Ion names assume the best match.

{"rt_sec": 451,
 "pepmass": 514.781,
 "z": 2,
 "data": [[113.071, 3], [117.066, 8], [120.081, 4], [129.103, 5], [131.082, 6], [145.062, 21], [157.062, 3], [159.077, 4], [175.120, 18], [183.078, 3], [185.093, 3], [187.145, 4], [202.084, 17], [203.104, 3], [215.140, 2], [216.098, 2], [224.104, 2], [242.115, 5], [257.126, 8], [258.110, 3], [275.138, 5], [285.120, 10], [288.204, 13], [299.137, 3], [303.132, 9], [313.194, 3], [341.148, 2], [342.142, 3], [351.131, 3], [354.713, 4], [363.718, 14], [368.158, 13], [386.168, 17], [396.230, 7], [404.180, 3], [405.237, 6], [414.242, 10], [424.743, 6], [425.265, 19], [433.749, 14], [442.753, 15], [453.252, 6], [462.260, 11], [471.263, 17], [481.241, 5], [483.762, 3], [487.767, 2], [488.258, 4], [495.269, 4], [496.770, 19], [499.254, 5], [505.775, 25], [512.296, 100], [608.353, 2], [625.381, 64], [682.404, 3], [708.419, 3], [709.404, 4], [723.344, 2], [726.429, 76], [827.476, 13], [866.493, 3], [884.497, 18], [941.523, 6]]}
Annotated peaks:
* 117.07 = a2
* 131.08 = internal-GT-28
* 145.06 = b2
* 159.08 = internal-GT
* 175.12 = y1
* 185.09 = internal-TT-18
* 187.15 = internal-TI-28
* 202.08 = b3
* 203.10 = internal-TT
* 215.14 = internal-TI
* 216.10 = internal-GGT
* 275.14 = a4
* 285.12 = b4-18
* 288.20 = y2
* 303.13 = b4
* 313.19 = y5^2+
* 354.71 = y6-18^2+
* 363.72 = y6^2+
* 386.17 = b5-18
* 404.18 = b5
* 405.24 = y7-18^2+
* 414.24 = y7^2+
* 425.27 = y3
* 433.75 = y8-18^2+
* 442.75 = y8^2+
* 462.26 = y9-18^2+
* 471.26 = y9^2+
* 495.27 = y4-17
* 499.25 = b6-18
* 505.78 = precursor-18^2+
* 512.30 = y4
* 608.35 = y5-17
* 625.38 = y5
* 708.42 = y6-18
* 709.40 = y6-17
* 723.34 = b8-18
* 726.43 = y6
* 827.48 = y7
* 866.49 = y8-18
* 884.50 = y8
* 941.52 = y9
Best match: SGGTTISHLR
ID confidence: 99%
Modified residues: none
Molecular formula: C42H73N15O15
Backbone bonds with an ion: 9 of 9
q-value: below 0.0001
Source protein: Pyruvate:ferredoxin oxidoreductase (DEACI_1074, A0A8S0WWS8)
Protein positions: 459-468
Species: Acididesulfobacillus acetoxydans

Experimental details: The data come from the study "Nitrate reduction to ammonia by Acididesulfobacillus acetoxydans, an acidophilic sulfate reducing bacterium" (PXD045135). Sample origin: Acididesulfobacillus acetoxydans. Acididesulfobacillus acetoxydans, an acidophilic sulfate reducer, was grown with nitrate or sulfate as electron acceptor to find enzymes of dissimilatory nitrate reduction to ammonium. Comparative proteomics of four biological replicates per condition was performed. The sample: strain: DSM 29876; material: cells; medium: anoxic basal medium with glycerol and yeast extract; time: mid-exponential phase; treatment: nitrate as electron acceptor (20 mM nitrate). Enzyme: trypsin. The measurements used Orbitrap Exploris 480 as the mass spectrometer and HCD for fragmentation.